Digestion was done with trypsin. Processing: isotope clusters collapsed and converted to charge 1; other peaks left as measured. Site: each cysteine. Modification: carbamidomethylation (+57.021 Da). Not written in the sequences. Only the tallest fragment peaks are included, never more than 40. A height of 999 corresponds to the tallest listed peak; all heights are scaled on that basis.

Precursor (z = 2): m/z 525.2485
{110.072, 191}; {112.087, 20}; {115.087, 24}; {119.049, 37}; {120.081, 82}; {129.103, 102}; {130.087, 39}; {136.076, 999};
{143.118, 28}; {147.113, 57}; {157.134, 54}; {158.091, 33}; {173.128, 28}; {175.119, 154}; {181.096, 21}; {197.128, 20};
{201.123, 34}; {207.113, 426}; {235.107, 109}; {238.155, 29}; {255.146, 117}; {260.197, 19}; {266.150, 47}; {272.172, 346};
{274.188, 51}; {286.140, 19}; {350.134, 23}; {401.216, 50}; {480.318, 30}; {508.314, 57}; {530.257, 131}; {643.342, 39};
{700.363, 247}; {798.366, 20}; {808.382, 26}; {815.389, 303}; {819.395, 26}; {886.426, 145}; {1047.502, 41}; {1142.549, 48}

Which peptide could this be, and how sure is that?
YADGIEEPR
How sure: 99%
Other candidates: none in contention

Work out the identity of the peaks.
ion	m/z
y1	175.12
y2	272.17
y3	401.22
y4	530.26
y5	643.34
y6	700.36
y7	815.39
y8	886.43
b2	235.11
b3	350.13
y1-NH3	158.09
y2-NH3	255.15
y7-NH3	798.37
a2	207.11
internal DGI	286.14
immonium R-NH3	112.09
immonium Y	136.08

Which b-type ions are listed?
b2 and b3.

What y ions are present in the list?
y1, y2, y3, y4, y5, y6, y7 and y8.

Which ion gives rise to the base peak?
m/z 136.076, ion immonium Y, the immonium ion of tyrosine.